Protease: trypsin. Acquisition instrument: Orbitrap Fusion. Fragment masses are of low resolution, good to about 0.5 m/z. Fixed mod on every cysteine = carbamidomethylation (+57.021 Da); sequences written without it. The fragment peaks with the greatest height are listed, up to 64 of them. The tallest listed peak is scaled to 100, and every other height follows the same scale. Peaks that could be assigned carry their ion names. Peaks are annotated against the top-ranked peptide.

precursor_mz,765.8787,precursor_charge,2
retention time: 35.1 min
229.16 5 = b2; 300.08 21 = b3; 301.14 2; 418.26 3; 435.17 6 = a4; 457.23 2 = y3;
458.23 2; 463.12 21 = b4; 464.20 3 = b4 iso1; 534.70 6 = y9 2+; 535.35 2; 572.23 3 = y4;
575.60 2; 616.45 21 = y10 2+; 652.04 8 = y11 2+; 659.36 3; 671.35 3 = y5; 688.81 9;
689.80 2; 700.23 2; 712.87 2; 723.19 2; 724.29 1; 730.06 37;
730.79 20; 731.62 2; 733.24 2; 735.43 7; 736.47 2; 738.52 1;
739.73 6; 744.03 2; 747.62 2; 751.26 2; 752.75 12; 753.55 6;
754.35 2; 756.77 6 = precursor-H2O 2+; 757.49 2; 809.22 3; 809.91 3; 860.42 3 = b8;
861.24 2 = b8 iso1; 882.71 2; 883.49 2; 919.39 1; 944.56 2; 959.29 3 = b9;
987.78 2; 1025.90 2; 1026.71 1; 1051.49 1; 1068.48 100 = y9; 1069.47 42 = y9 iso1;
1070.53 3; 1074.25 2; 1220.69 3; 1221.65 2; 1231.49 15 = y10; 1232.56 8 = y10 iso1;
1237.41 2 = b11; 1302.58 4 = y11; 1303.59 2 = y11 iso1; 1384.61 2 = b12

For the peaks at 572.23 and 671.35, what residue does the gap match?
Peak-to-peak difference 99.12; matches valine (V), residue mass 99.07.

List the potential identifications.
DLAYPNSVVDYFK
Confidence: 99%

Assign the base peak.
m/z 1068.48 is identified as y9, representing the last 9 residues (PNSVVDYFK), charge 1+.

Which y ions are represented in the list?
y3, y4, y5, y9, y10 and y11.

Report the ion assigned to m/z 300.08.
The peak at m/z 300.08 belongs to b3, i.e. the first 3 residues (DLA), charge 1+.

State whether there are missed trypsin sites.
Count: 0.